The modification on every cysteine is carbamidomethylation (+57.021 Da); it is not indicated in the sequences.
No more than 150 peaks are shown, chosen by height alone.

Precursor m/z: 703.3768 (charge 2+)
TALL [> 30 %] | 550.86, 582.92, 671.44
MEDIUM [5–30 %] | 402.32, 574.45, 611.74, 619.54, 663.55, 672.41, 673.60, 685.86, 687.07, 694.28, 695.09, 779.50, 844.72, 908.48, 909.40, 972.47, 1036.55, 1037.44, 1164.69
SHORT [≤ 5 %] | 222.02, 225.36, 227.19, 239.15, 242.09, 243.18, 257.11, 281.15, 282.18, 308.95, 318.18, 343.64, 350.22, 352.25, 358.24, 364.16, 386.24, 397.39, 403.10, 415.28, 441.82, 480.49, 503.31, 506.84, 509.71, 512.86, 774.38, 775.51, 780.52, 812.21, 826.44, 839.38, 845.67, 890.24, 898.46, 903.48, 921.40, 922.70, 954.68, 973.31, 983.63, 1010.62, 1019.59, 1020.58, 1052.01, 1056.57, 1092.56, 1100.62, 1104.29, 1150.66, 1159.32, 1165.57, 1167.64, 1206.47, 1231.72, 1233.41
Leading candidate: LKKQEM[Oxidation]ETQVR [99%]
Molecular formula: C58H104N18O20S; Theoretical neutral mass: 1404.7395 Da; Explained intensity: 33%; Backbone bonds with an ion: 8 of 10; Protein: Huntingtin-interacting protein 1-related protein (HIP1R, O75146); Taxon: Homo sapiens; Observed mass: 1404.739 Da; Order not fixed by the main ion series: L1-K2, Q9-V10
Fragment assignments: 582.92 y9²⁺; 1036.55 y8; 694.28 precursor-H2O²⁺; 908.48 y7; 1037.44 y8+i; 779.50 y6; 1164.69 y9; 402.32 y3; 909.40 y7+i; 903.48 b7; 1165.57 y9+i; 352.25 b3-H2O; 774.38 b6; 1231.72 b10; 1019.59 y8-NH3; 503.31 y4; 780.52 y6+i; 775.51 b6+i

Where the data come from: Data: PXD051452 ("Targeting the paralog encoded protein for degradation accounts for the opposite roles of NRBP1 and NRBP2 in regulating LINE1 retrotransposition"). The sample was sourced from Homo sapiens. Recorded for this sample: strain: MCF-7; material: cells; extract: immunoprecipitate, in-gel trypsin digest. Enzymatic digestion was performed using trypsin. Fragment m/z values are accurate only to about 0.5.